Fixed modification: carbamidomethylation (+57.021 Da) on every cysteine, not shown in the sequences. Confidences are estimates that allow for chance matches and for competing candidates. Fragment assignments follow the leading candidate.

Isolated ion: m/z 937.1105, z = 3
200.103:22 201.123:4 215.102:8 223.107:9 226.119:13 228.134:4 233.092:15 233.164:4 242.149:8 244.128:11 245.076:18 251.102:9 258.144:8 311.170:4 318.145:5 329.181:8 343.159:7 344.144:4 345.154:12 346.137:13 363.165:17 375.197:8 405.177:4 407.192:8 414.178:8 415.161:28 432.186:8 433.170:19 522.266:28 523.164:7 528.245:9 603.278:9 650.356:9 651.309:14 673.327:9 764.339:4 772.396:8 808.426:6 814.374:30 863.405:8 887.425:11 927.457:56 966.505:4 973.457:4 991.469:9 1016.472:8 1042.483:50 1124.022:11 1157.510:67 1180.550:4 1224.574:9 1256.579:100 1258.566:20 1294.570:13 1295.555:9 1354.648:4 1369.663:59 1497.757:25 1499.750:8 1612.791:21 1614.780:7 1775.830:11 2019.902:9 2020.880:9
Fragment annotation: 200.103 b2; 201.123 internal-SL; 215.102 internal-VD; 223.107 internal-YS-28; 228.134 internal-GAV; 233.092 internal-YS-18; 242.149 internal-LGA; 244.128 internal-DK; 245.076 internal-DE; 251.102 internal-YS; 258.144 internal-SLG; 329.181 internal-SLGA; 343.159 internal-GAVD; 344.144 internal-VDE; 345.154 b3-18; 346.137 b3-17; 363.165 b3; 375.197 y3; 407.192 internal-YDK; 432.186 b4-18; 433.170 b4-17; 522.266 y4; 523.164 internal-DEYD; 603.278 b6-17; 651.309 y5; 673.327 b7-18; 772.396 b8-18; 814.374 y6; 887.425 b9-18; 927.457 y7; 1016.472 b10-18; 1042.483 y8; 1124.022 y19^2; 1157.510 y9; 1256.579 y10; 1294.570 b12-18; 1295.555 b12-17; 1369.663 y11; 1497.757 y12; 1612.791 y13; 1775.830 y14; 2019.902 y16
Putative peptide: QAYSLGAVDEYDKIVDDIYEFAER (prob. 0.99)
Elemental formula: C126H185N29O44; Precursor mass error: -1.2 ppm; Bond coverage: 16 of 23; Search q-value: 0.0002; Observed mass: 2808.310 Da; Order not fixed by the main ion series: Q1-A2, S4-L5, G6-V8, D9-E10, A22-R24

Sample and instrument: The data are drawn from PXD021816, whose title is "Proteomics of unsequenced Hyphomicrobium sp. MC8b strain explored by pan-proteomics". The sample was prepared from Hyphomicrobium sp. MC8b. Experimental condition: strain: MC8b; material: cells; medium: mineral minimal medium; time: exponential phase; genome: PRJEB40967. The digest was prepared with trypsin. Run on Q Exactive HF.